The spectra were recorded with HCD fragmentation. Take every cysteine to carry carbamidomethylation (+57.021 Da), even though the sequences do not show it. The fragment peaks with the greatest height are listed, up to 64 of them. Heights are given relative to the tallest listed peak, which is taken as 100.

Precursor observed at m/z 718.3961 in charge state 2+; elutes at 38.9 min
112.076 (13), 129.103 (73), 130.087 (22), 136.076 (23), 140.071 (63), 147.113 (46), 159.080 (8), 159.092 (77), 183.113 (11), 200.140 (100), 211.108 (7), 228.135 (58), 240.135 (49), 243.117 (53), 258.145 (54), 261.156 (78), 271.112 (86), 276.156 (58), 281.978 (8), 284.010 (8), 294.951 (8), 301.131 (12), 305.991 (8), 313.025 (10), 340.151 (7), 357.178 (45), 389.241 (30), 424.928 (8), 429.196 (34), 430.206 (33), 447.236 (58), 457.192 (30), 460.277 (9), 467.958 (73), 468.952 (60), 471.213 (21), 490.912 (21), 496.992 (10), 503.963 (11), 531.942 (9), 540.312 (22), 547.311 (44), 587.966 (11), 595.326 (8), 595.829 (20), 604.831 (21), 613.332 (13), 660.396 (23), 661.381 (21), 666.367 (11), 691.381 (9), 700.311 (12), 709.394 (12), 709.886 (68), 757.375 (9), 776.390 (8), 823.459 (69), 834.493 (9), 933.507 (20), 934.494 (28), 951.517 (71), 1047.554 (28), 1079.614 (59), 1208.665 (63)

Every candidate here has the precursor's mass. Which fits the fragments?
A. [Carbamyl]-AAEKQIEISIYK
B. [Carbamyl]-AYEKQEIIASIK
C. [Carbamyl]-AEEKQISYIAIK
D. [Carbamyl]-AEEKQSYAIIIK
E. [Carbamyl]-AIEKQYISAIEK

Answer: E

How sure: high, 99%
Annotated peaks: 129.103 is y1-H2O; 130.087 is y1-NH3; 136.076 is immonium Y; 147.113 is y1; 200.140 is a2; 228.135 is b2; 258.145 is y2-H2O; 276.156 is y2; 357.178 is b3; 389.241 is y3; 460.277 is y4; 540.312 is y9 2+; 547.311 is y5; 595.326 is b5-H2O; 595.829 is y10-H2O 2+; 604.831 is y10 2+; 613.332 is b5; 660.396 is y6; 709.394 is precursor-H2O 2+; 709.886 is precursor-NH3 2+; 776.390 is b6; 823.459 is y7; 933.507 is y8-H2O; 934.494 is y8-NH3; 951.517 is y8; 1047.554 is b9; 1079.614 is y9; 1208.665 is y10